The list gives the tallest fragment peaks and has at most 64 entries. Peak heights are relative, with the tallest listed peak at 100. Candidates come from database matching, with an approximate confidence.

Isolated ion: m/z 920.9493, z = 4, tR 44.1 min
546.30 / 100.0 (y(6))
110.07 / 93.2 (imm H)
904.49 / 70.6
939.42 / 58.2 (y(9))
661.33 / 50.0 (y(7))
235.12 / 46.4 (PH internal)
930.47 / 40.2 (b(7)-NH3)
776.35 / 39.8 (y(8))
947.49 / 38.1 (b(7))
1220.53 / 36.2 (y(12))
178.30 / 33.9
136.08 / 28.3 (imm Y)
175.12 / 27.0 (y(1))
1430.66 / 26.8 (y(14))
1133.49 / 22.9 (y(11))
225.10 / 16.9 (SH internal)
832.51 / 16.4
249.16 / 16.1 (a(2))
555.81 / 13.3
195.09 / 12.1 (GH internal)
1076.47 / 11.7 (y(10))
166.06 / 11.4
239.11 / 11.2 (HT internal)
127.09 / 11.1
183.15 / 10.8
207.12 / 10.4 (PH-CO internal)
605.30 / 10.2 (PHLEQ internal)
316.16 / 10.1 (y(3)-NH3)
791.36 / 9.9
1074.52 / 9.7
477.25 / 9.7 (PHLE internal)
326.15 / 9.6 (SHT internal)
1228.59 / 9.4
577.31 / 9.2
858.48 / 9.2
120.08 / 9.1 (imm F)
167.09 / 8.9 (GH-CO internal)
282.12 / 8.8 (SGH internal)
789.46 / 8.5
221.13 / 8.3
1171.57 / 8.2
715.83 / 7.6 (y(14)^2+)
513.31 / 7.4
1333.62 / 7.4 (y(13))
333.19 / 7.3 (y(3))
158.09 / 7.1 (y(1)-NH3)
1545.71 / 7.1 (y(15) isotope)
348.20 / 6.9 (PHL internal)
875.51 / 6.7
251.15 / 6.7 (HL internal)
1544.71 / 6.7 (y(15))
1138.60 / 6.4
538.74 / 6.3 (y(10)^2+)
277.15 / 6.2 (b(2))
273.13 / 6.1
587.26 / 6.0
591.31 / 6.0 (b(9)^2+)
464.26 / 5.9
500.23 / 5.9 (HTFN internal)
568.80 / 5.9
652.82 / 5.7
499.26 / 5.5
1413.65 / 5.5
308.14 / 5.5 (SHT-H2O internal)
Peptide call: IYDK(+43.01)IRDPHLEQLSHTFNPLSGHYDDGGVSAR
ID confidence: 0.30

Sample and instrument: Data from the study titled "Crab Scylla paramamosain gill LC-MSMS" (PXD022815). The sample was obtained from Scylla paramamosain. The peptides come from proteins digested with trypsin. Instrument: Orbitrap Fusion Lumos (fragmentation by HCD).